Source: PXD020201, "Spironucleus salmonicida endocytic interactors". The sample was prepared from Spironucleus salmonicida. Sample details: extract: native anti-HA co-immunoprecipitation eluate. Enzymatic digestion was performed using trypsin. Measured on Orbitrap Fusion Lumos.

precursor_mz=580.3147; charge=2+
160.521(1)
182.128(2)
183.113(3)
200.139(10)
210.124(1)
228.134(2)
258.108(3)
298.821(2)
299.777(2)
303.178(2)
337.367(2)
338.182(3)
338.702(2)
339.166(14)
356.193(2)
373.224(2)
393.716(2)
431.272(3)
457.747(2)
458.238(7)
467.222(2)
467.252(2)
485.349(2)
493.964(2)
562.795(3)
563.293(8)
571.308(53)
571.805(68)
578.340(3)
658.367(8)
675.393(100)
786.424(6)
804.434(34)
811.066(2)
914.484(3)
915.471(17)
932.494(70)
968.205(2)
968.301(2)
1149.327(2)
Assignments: 200.139 -> a2; 210.124 -> b2-H2O; 228.134 -> b2; 258.108 -> internal-QE; 303.178 -> y2; 338.182 -> b3-H2O; 339.166 -> b3-NH3; 356.193 -> b3; 373.224 -> internal-PFK; 393.716 -> y6-H2O(2+); 431.272 -> y3; 457.747 -> y7-H2O(2+); 458.238 -> y7-NH3(2+); 467.222 -> b4-H2O; 571.308 -> precursor-H2O(2+); 571.805 -> precursor-NH3(2+); 578.340 -> y4; 658.367 -> y5-NH3; 675.393 -> y5; 786.424 -> y6-H2O; 804.434 -> y6; 914.484 -> y7-H2O; 915.471 -> y7-NH3; 932.494 -> y7
ID: QVQEPFKQR (confidence 0.99)
Modified residues: none
Formula: C51H82N16O15
Error: +0.3 ppm
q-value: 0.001
From protein: Annexin (SS50377_10477, V6LZS9)
Residues: 202-210
Taxon: Spironucleus salmonicida
Neutral mass: 1158.615 Da
Order not fixed by the main ion series: Q1-V2, Q8-R9